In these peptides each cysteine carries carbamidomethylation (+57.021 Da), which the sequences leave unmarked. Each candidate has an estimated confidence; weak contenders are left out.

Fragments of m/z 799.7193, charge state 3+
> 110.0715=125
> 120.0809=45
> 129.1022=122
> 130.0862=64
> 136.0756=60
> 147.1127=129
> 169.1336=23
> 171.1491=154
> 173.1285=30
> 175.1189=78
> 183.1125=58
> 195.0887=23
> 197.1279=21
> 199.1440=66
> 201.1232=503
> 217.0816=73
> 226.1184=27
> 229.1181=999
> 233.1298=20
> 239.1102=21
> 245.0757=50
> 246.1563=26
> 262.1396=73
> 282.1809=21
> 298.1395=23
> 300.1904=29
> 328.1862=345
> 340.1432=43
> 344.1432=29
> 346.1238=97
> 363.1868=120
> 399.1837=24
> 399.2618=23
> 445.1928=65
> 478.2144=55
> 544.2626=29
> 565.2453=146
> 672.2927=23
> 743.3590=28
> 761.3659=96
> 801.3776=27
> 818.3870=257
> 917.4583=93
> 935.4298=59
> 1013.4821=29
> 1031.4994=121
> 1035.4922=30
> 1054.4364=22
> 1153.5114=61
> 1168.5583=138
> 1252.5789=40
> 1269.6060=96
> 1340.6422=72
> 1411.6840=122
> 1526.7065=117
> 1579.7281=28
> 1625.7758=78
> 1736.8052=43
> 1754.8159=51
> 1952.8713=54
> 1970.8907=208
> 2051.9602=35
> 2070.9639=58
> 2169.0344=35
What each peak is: 110.0715: H immonium | 129.1022: y1-H2O | 130.0862: y1-NH3 | 147.1127: y1 | 169.1336: internal PV-CO | 171.1491: internal VV-CO | 197.1279: internal PV | 199.1440: internal VV | 201.1232: a2 | 217.0816: internal TD | 229.1181: b2 | 245.0757: internal DE | 262.1396: y2 | 300.1904: a3 | 328.1862: b3 | 344.1432: internal DEV | 346.1238: internal TDE | 363.1868: y3 | 399.1837: internal PVSD | 445.1928: internal VTDE | 478.2144: y4 | 565.2453: y5 | 743.3590: y7-H2O | 761.3659: y7 | 818.3870: y8 | 917.4583: y9 | 935.4298: y18^2+ | 1013.4821: y10-H2O | 1031.4994: y10 | 1035.4922: y20^2+ | 1168.5583: y11 | 1252.5789: y12-NH3 | 1269.6060: y12 | 1340.6422: y13 | 1411.6840: y14 | 1526.7065: y15 | 1625.7758: y16 | 1736.8052: y17-H2O | 1754.8159: y17 | 1952.8713: y19-H2O | 1970.8907: y19 | 2051.9602: y20-H2O | 2169.0344: y21
Sequence: VEVVTDEVDAATHNVGPVSDTDK - 99%
Mods: none; Formula: C100H161N27O41; Calculated monoisotopic mass: 2396.1343 Da; Precursor mass error: +0.7 ppm; Bond coverage: 20 of 22; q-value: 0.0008; Precursor neutral mass: 2396.136 Da; Order taken from the database: V1-E2, P17-V18

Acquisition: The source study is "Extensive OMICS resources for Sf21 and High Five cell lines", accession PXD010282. The study covers Spodoptera frugiperda and Trichoplusia ni. Sample details: strain: Sf21; material: cells; extract: tryptic peptides, high pH reversed-phase prefractionated; method: MaxQuant Andromeda peak list, HCD FTMS. Digestion was done with trypsin. Where isotope peaks gave a fragment's charge, it was converted to its singly charged m/z.